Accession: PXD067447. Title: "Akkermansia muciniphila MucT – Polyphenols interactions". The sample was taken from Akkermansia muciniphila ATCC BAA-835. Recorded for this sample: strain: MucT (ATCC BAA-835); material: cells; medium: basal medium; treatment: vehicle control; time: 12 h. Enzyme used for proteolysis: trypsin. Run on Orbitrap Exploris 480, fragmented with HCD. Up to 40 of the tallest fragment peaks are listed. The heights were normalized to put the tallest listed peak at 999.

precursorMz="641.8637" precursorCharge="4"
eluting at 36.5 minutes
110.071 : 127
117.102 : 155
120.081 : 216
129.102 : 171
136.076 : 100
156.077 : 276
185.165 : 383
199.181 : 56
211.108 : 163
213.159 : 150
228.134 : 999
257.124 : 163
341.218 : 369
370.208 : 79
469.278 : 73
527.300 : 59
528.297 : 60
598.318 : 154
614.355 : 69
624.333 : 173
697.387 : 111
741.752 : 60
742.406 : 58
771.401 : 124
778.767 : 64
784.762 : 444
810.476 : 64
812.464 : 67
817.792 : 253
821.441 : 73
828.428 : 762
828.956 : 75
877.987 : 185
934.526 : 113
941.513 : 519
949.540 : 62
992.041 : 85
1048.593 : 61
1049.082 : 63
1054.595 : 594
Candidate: IVETRPLSKLKC[Propionamide]WELVEVLTH
Probability: 0.55
Observed mass: 2563.426 Da
Interpreted peaks: 156.077 = y1, 257.124 = y2, 370.208 = y3, 469.278 = y4, 598.318 = y5, 697.387 = y6, 810.476 = y7, 741.752 = y18+++, 784.762 = y19+++, 817.792 = y20+++, 213.159 = b2, 877.987 = b14++, 934.526 = b15++, 1048.593 = b17++, 185.165 = a2, 110.071 = Imm-H